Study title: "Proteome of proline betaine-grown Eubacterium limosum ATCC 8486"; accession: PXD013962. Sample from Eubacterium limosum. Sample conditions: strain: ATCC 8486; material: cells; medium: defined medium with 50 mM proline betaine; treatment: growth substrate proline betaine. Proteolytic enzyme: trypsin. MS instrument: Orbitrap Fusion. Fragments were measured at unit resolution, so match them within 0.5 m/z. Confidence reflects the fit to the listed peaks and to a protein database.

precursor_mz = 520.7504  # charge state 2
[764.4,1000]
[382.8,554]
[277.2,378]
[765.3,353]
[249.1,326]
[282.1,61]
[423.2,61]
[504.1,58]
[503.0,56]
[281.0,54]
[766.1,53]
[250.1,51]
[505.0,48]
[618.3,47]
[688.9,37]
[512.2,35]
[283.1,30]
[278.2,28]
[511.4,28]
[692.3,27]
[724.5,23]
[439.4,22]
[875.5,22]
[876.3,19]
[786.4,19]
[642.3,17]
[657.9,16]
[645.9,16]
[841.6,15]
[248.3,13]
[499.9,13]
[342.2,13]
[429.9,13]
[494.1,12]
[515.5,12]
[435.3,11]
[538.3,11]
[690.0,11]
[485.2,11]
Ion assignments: 764.4 -> y6, 382.8 -> y6^2, 277.2 -> b2, 765.3 -> y6 13C, 249.1 -> a2, 423.2 -> y3, 618.3 -> b5, 439.4 -> y7^2, 875.5 -> b7
Call: YLPEDEKF
Confidence: almost certain
Bond coverage: 4 of 7